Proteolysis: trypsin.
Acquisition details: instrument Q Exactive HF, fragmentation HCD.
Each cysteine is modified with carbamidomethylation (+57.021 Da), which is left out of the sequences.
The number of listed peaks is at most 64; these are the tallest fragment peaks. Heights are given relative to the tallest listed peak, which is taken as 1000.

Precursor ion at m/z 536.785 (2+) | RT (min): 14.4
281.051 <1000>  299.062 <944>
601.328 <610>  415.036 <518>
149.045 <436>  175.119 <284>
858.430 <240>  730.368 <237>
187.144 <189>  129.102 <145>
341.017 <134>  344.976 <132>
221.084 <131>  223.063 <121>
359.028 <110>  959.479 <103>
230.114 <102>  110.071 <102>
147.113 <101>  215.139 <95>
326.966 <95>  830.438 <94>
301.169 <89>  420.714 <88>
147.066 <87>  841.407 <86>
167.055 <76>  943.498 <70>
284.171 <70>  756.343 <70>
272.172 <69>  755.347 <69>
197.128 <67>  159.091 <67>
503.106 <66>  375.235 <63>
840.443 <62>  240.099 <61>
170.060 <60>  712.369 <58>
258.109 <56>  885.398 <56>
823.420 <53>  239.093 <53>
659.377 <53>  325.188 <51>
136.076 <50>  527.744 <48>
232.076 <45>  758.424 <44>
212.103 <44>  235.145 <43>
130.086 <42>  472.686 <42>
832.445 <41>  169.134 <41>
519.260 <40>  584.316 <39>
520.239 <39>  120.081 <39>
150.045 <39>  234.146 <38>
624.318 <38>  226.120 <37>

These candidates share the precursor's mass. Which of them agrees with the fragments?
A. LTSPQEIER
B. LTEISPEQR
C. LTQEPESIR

Answer: C

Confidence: firm, 99%
Fragment matches:
  175.119 y1
  375.235 y3
  601.328 y5
  301.169 y5(2+)
  730.368 y6
  858.430 y7
  959.479 y8
  215.139 b2
  712.369 y6-H2O
  841.407 y7-NH3
  420.714 y7-H2O(2+)
  197.128 b2-H2O
  325.188 b3-H2O
  187.144 a2